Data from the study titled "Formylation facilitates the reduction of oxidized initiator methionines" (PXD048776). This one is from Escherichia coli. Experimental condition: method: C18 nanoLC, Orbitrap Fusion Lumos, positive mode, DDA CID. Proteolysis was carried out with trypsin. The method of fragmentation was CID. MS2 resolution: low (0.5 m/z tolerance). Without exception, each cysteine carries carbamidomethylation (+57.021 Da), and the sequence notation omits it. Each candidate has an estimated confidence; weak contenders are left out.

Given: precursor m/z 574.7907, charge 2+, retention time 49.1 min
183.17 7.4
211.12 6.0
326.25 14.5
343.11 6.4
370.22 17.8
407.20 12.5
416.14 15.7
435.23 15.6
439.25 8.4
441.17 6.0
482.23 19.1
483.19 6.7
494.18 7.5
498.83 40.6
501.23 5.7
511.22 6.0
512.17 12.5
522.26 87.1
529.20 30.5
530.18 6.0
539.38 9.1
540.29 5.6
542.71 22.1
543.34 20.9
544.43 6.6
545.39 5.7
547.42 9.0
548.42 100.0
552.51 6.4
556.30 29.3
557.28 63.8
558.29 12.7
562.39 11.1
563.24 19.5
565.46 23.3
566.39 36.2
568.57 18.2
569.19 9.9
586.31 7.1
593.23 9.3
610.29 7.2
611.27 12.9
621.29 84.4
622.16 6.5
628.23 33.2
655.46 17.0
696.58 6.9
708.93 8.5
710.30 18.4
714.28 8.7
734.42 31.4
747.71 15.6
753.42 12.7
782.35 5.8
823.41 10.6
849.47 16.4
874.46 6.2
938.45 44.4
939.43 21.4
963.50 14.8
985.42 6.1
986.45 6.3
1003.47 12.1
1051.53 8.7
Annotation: y3 +PYR 435.23, y4 +Q 563.24, y5 +M(+15.99) 710.30, y6 +L 823.41, y7 +D 938.45, y8 +L 1051.53, b2 +PL 211.12, b3 +D 326.25, b4 +L 439.25, b5 +M(+15.99) 586.31, b6 +Q 714.28, a2 183.17, y7+i 939.43
Peptide matches: {"PLDLM(+15.99)QPYR": 0.99}
Chemical formula: C51H81N13O15S; Protein: UPF0246 protein YaaA (yaaA, Q8XA76); Neutral mass: 1147.567 Da; Order not shown by the fragments: P7-R9